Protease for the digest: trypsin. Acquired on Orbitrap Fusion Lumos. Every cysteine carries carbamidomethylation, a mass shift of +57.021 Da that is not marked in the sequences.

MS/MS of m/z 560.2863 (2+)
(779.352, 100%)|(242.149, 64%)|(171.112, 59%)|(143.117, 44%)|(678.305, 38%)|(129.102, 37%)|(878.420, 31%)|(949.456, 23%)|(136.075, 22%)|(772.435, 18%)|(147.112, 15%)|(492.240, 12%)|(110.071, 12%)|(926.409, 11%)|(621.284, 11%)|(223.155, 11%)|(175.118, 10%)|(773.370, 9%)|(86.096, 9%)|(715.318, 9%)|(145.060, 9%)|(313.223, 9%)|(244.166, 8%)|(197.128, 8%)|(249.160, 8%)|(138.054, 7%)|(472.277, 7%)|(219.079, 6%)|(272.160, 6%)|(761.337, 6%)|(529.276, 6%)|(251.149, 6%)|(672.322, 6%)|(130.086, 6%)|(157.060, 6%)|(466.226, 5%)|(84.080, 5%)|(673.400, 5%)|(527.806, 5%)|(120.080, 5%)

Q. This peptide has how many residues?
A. The peptide has 12 residues.

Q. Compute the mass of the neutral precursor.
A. The expression (m/z − 1.00728) × 2 evaluates to 1118.558 Da.

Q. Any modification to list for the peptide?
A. No, none to report.

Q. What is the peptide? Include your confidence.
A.
1) GLAVTGEGNSSK (99%)

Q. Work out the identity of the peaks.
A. immonium K-NH3 84.08; immonium L/I 86.10; y1-H2O 129.10; y1-NH3 130.09; a2 143.12; y1 147.11; b2 171.11; b3 242.15; int(AVT) 272.16; y10-H2O++ 466.23; y5 492.24; y6 621.28; y7 678.31; y8-H2O 761.34; y8 779.35; y9 878.42; y10 949.46

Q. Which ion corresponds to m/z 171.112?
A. At m/z 171.112: b2, corresponding to the first 2 residues (GL), charge 1+.

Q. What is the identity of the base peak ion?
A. m/z 779.352 is y8: the last 8 residues (TGEGNSSK), charge 1+.